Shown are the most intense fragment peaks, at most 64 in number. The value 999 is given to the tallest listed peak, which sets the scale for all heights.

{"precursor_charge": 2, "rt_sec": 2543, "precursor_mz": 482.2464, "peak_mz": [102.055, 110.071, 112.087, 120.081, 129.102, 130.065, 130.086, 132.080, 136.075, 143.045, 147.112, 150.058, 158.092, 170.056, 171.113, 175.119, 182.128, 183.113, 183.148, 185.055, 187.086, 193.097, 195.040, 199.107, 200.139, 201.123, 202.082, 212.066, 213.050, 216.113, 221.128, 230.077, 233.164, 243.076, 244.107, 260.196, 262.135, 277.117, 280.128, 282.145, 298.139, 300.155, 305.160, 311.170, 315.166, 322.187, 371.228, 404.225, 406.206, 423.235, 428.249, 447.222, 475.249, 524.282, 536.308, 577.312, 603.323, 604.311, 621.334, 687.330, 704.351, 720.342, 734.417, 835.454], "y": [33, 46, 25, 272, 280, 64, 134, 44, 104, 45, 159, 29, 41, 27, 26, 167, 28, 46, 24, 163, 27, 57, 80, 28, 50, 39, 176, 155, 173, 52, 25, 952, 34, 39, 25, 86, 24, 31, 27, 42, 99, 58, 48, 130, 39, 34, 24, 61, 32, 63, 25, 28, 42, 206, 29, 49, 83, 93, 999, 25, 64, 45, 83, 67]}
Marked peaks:
y1 +R 175.119
y2 +F 322.187
y3 +T 423.235
y4 +T 524.282
y5 +P 621.334
y5++ 311.170
y6 +L 734.417
b2 +DN 230.077
y1-NH3 158.092
y2-NH3 305.160
y3-NH3 406.206
y5-H2O 603.323
y5-NH3 604.311
b2-H2O 212.066
b2-NH3 213.050
a2 202.082
a3 315.166
int(PT-CO) 171.113
int(PT) 199.107
int(PTT-H2O) 282.145
int(PTT) 300.155
int(PTTF) 447.222
Imm-R-NH3 112.087
Imm-F 120.081
Sequence: DNLPTTFR 99%
Modifications: none
Elemental formula: C42H66N12O14
Mass error: -4.0 ppm
Matched intensity: 63%
Backbone bonds with an ion: 6 of 7
Protein: tRNA (cytosine(34)-C(5))-methyltransferase (Nsun2, Q9W4M9)
Protein positions: 67-74
Order not shown by the fragments: D1-N2

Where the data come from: organism=Drosophila melanogaster. Digestion was done with trypsin. Spectra were recorded on Q Exactive using HCD fragmentation.